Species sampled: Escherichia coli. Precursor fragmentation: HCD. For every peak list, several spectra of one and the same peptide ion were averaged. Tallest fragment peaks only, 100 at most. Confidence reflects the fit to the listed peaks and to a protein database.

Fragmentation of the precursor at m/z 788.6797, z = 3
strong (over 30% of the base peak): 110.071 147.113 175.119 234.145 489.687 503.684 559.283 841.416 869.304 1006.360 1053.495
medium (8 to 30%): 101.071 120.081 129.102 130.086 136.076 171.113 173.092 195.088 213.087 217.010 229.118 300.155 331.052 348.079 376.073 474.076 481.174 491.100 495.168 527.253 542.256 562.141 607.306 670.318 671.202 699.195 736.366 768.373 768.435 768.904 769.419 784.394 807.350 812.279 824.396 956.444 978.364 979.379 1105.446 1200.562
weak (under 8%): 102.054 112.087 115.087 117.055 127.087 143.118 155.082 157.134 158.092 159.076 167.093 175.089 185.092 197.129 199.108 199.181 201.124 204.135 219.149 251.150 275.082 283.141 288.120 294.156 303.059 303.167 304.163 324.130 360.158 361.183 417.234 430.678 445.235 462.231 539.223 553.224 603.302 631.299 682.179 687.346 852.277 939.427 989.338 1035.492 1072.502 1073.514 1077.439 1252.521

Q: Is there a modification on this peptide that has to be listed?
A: Yes, the peptide bears carbamidomethylation on C4.

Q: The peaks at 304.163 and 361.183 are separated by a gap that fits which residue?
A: Between the peaks lies a gap of 57.020, matching glycine (G), for which the residue mass is 57.021.

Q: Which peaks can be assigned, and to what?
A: 175.12 [y1 +R] | 304.16 [y2 +E] | 361.18 [y3 +G] | 462.23 [y4 +T] | 559.28 [y5 +P] | 687.35 [y6 +Q] | 784.39 [y7 +P] | 841.42 [y8 +G] | 956.44 [y9 +D] | 1053.50 [y10 +P] | 527.25 [y10++] | 1200.56 [y11 +F] | 275.08 [b3 +CGN] | 158.09 [y1-NH3] | 542.26 [y5-NH3] | 670.32 [y6-NH3] | 824.40 [y8-NH3] | 1035.49 [y10-H2O] | 283.14 [int. GPQ] | 288.12 [int. TGE] | 294.16 [int. GHV] | 324.13 [int. DAH] | 360.16 [int. FPD] | 445.24 [int. HLGH] | 101.07 [imm Q] | 102.05 [imm E] | 110.07 [imm H] | 112.09 [imm R-NH3] | 120.08 [imm F]

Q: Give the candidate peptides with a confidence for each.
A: CGNC[+57.0215]DAHLGHVFPDGPQPTGER - very strong

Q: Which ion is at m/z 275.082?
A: m/z 275.082 is assigned as b3, that is, the first 3 residues (CGN), charge 1+.

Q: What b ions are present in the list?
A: b3.